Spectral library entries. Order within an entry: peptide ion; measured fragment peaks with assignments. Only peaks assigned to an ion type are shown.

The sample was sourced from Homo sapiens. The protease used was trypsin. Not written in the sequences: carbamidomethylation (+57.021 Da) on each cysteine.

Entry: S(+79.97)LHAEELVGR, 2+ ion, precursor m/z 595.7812
320.173	11	b3-H3PO4
444.290	5	y4
573.334	5	y5
702.376	9	y6
773.416	28	y7
910.471	13	y8
1190.559	100	precursor
Confidence in the match: almost certain